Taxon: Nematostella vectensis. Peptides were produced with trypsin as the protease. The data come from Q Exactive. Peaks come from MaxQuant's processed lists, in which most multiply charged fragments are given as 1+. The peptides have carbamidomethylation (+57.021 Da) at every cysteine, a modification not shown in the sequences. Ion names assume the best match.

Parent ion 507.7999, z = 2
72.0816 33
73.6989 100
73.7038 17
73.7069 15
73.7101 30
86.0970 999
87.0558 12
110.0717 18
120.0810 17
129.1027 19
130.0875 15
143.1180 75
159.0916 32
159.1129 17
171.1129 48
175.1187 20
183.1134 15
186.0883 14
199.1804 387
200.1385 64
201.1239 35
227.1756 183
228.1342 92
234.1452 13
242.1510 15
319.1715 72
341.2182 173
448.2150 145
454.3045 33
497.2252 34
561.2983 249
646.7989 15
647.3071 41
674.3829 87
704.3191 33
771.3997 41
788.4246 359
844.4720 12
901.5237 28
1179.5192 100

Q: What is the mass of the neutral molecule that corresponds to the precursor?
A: Using (m/z − 1.00728) × 2, the mass is 1013.585 Da.

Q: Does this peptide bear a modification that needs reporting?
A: No, nothing to report.

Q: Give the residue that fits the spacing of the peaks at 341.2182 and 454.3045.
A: Here the gap is 113.0863, a match for leucine or isoleucine (L/I) with its residue mass of 113.0841.

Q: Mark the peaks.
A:
175.1187 → y1
319.1715 → y3
448.2150 → y4
561.2983 → y5
674.3829 → y6
788.4246 → y7
227.1756 → b2
341.2182 → b3
454.3045 → b4
771.3997 → y7-NH3
199.1804 → a2
200.1385 → internal LN-CO
228.1342 → internal LN
86.0970 → imm. L/I
87.0558 → imm. N

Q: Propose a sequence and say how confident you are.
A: ILNLIESGR
Confidence in the match: 0.99

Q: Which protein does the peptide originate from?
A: Aldehyde dehydrogenase domain-containing protein (NEMVEDRAFT_v1g179476, A7RLS5), residues 376 to 384.

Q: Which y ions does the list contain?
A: y1, y3, y4, y5, y6 and y7.

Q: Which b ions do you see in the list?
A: b2, b3 and b4.